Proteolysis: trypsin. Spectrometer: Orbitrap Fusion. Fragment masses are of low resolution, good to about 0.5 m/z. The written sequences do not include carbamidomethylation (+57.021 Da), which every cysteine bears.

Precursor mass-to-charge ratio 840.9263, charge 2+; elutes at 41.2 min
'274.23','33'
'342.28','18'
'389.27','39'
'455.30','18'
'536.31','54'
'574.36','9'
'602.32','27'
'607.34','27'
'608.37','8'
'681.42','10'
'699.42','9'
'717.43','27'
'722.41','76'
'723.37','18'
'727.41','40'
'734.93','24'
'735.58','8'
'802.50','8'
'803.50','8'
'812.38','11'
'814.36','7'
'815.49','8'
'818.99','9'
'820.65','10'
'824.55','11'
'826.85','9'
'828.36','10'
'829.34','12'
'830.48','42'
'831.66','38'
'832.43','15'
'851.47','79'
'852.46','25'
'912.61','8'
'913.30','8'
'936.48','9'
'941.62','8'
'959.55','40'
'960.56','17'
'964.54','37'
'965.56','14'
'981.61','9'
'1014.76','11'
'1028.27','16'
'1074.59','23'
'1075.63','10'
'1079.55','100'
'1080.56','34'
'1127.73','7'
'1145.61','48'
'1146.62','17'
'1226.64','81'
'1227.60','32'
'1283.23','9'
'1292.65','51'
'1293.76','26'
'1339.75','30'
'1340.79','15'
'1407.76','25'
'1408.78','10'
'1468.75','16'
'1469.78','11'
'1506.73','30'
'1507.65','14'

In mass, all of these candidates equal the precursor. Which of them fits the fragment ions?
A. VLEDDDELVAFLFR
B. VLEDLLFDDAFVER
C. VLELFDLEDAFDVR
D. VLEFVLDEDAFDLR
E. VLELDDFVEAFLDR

Select C (VLELFDLEDAFDVR). How many b and y ions match? 6 for A, 7 for B, 23 for C, 5 for D and 8 for E.

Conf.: confident
Marked peaks: 274.23 y2+, 389.27 y3+, 536.31 y4+, 607.34 y5+, 722.41 y6+, 851.47 y7+, 964.54 y8+, 1079.55 y9+, 1226.64 y10+, 1339.75 y11+, 1468.75 y12+, 734.93 y12++, 342.28 b3+, 455.30 b4+, 602.32 b5+, 717.43 b6+, 830.48 b7+, 959.55 b8+, 1074.59 b9+, 1145.61 b10+, 1292.65 b11+, 1407.76 b12+, 1506.73 b13+, 699.42 b6-H2O+, 941.62 b8-H2O+, 1127.73 b10-H2O+, 574.36 a5+, 802.50 a7+, 608.37 y5+ M+1, 723.37 y6+ M+1, 852.46 y7+ M+1, 960.56 b8+ M+1, 965.56 y8+ M+1, 1075.63 b9+ M+1, 1080.56 y9+ M+1, 1146.62 b10+ M+1, 1227.60 y10+ M+1, 1293.76 b11+ M+1, 1340.79 y11+ M+1, 1408.78 b12+ M+1, 1469.78 y12+ M+1, 1507.65 b13+ M+1